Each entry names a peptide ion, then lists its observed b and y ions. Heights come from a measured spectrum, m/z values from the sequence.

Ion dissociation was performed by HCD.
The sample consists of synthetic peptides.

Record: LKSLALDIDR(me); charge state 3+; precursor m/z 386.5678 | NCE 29
'189.135','430' [y1]
'209.126','30' [y3(2+)]
'242.186','60' [b2]
'304.162','420' [y2]
'329.218','40' [b3]
'417.246','509' [y3]
'442.302','30' [b4]
'513.340','220' [b5]
'522.806','20' [y9(2+)]
'532.273','999' [y4]
'626.424','20' [b6]
'645.357','130' [y5]
'716.394','40' [y6]
'741.451','40' [b7]
'916.510','20' [y8]

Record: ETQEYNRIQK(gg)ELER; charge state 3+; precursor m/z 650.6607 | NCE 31
'175.119','80' [y1]
'231.098','30' [b2]
'304.162','20' [y2]
'359.156','20' [b3]
'394.717','20' [y5(2+)]
'417.246','60' [y3]
'546.288','100' [y4]
'593.339','140' [y8(2+)]
'650.360','509' [y9(2+)]
'731.892','869' [y10(2+)]
'788.426','170' [y5]
'796.413','999' [y11(2+)]
'860.442','649' [y12(2+)]
'910.966','60' [y13(2+)]
'916.485','110' [y6]
'1029.569','40' [y7]

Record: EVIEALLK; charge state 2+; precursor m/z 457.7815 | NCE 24
'147.113','140' [y1]
'229.118','180' [b2]
'260.197','160' [y2]
'342.202','10' [b3]
'343.726','679' [y6(2+)]
'373.281','160' [y3]
'393.260','20' [y7(2+)]
'444.318','470' [y4]
'573.361','999' [y5]
'686.445','859' [y6]
'785.513','30' [y7]

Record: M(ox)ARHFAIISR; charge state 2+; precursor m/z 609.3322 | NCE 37
'175.119','999' [y1]
'219.080','50' [b2]
'262.151','190' [y2]
'330.158','140' [b5(2+)]
'365.676','360' [b6(2+)]
'375.181','80' [b3]
'375.235','140' [y3]
'422.245','320' [y7(2+)]
'488.319','130' [y4]
'500.296','90' [y8(2+)]
'512.240','40' [b4]
'535.815','529' [y9(2+)]
'559.356','480' [y5]
'706.425','649' [y6]
'730.345','110' [b6]
'843.484','819' [y7]

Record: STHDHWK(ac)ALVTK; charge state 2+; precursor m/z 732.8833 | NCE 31
'147.113','260' [y1]
'248.160','639' [y2]
'326.146','90' [b3]
'347.229','240' [y3]
'441.173','180' [b4]
'460.313','80' [y4]
'467.712','280' [b7(2+)]
'503.230','999' [b8(2+)]
'531.350','100' [y5]
'559.773','420' [b9(2+)]
'570.314','20' [y9(2+)]
'578.232','150' [b5]
'609.307','80' [b10(2+)]
'638.844','340' [y10(2+)]
'659.831','30' [b11(2+)]
'701.456','110' [y6]
'764.311','130' [b6]
'887.535','180' [y7]
'934.417','220' [b7]
'1005.454','420' [b8]
'1024.594','180' [y8]
'1118.538','440' [b9]
'1139.621','170' [y9]
'1217.606','280' [b10]
'1276.680','20' [y10]
'1318.654','20' [b11]

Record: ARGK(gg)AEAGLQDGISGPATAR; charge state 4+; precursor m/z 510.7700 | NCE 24
'175.119','10' [y1]
'228.146','10' [b2]
'246.156','30' [y2]
'258.150','659' [y5(2+)]
'286.661','170' [y6(2+)]
'299.675','20' [b5(2+)]
'330.177','180' [y7(2+)]
'347.204','110' [y3]
'364.196','40' [b6(2+)]
'366.200','20' [b10(3+)]
'386.719','20' [y8(2+)]
'399.714','50' [b7(2+)]
'404.542','70' [b11(3+)]
'418.241','150' [y4]
'423.550','50' [b12(3+)]
'428.225','30' [b8(2+)]
'484.767','60' [b9(2+)]
'490.255','80' [b14(3+)]
'509.262','10' [b15(3+)]
'515.294','480' [y5]
'527.305','10' [b4]
'548.797','80' [b10(2+)]
'572.315','300' [y6]
'598.342','10' [b5]
'606.310','120' [b11(2+)]
'634.821','999' [b12(2+)]
'659.347','699' [y7]
'691.363','250' [b13(2+)]
'727.385','30' [b6]
'734.879','60' [b14(2+)]
'763.390','100' [b15(2+)]
'772.431','20' [y8]
'798.422','30' [b7]
'968.527','30' [b9]

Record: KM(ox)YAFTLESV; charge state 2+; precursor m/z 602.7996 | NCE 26
'118.086','210' [y1]
'205.118','999' [y2]
'276.138','40' [b2]
'334.161','100' [y3]
'379.681','50' [b6(2+)]
'436.223','80' [b7(2+)]
'439.201','30' [b3]
'447.245','30' [y4]
'500.744','160' [b8(2+)]
'510.238','90' [b4]
'544.260','130' [b9(2+)]
'548.293','40' [y5]
'657.307','230' [b5]
'695.361','30' [y6]
'758.354','490' [b6]
'871.438','659' [b7]
'1000.481','789' [b8]
'1087.513','150' [b9]

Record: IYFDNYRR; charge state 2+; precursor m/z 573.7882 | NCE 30
'175.119','360' [y1]
'277.155','250' [b2]
'304.667','999' [y4(2+)]
'362.180','30' [y5(2+)]
'435.714','210' [y6(2+)]
'517.246','400' [y7(2+)]
'539.250','20' [b4]
'608.326','110' [y4]
'723.353','80' [y5]
'870.422','150' [y6]
'972.457','140' [b7]
'1033.485','70' [y7]

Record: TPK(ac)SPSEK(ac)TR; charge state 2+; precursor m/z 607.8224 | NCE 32
'175.119','80' [y1]
'199.108','90' [b2]
'276.167','30' [y2]
'369.213','260' [b3]
'380.203','110' [y6(2+)]
'446.272','60' [y3]
'456.245','270' [b4]
'508.772','110' [y8(2+)]
'557.299','889' [y9(2+)]
'662.347','60' [y5]
'759.400','999' [y6]
'846.432','859' [y7]
'939.478','20' [b8]
'1016.537','260' [y8]

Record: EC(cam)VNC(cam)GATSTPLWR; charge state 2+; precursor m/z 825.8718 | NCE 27
'175.119','265' [y1]
'290.081','428' [b2]
'361.198','163' [y2]
'389.149','122' [b3]
'474.282','41' [y3]
'503.192','102' [b4]
'571.335','999' [y4]
'574.779','61' [y10(2+)]
'631.801','82' [y11(2+)]
'663.223','82' [b5]
'672.383','224' [y5]
'759.415','489' [y6]
'791.281','41' [b7]
'860.462','775' [y7]
'931.500','285' [y8]
'988.521','897' [y9]
'1080.408','41' [b10]
'1148.552','734' [y10]
'1262.595','775' [y11]
'1361.663','224' [y12]

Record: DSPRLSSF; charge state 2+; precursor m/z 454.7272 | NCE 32
'166.086','639' [y1]
'203.066','140' [b2]
'253.118','190' [y2]
'353.698','80' [y6(2+)]
'456.220','70' [b4]
'569.304','40' [b5]
'609.336','80' [y5]
'656.336','140' [b6]
'706.388','999' [y6]
'743.368','160' [b7]
'793.420','20' [y7]

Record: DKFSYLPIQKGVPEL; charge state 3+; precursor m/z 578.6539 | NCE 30
'132.102','969' [y1]
'244.129','200' [b2]
'261.145','70' [y2]
'358.197','999' [y3]
'377.692','30' [b6(2+)]
'391.198','180' [b3]
'426.219','50' [b7(2+)]
'457.266','20' [y4]
'478.230','120' [b4]
'490.792','300' [y9(2+)]
'514.287','10' [y5]
'639.348','190' [b11(2+)]
'641.293','559' [b5]
'642.382','60' [y6]
'672.382','20' [y12(2+)]
'688.882','160' [b12(2+)]
'754.377','709' [b6]
'770.441','210' [y7]
'883.525','50' [y8]
'964.514','40' [b8]
'980.578','180' [y9]
'1092.572','40' [b9]

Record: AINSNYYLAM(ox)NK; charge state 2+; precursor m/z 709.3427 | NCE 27
'147.113','132' [y1]
'185.128','509' [b2]
'261.156','207' [y2]
'299.171','245' [b3]
'386.203','132' [b4]
'408.191','302' [y3]
'479.228','622' [y4]
'500.246','57' [b5]
'592.312','622' [y5]
'617.282','226' [y10(2+)]
'663.310','113' [b6]
'673.824','113' [y11(2+)]
'755.376','999' [y6]
'826.373','38' [b7]
'918.439','754' [y7]
'1032.482','584' [y8]
'1119.514','622' [y9]
'1233.557','829' [y10]

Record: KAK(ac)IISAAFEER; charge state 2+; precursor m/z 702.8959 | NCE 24
'175.119','130' [y1]
'200.139','80' [b2]
'304.162','250' [y2]
'370.245','320' [b3]
'433.204','40' [y3]
'483.329','440' [b4]
'580.273','80' [y4]
'596.413','260' [b5]
'603.330','180' [y10(2+)]
'638.848','50' [y11(2+)]
'651.310','220' [y5]
'722.347','260' [y6]
'754.482','50' [b7]
'809.379','709' [y7]
'825.519','60' [b8]
'922.463','999' [y8]
'1035.547','679' [y9]
'1101.630','220' [b10]
'1205.652','300' [y10]
'1230.673','50' [b11]
'1276.690','609' [y11]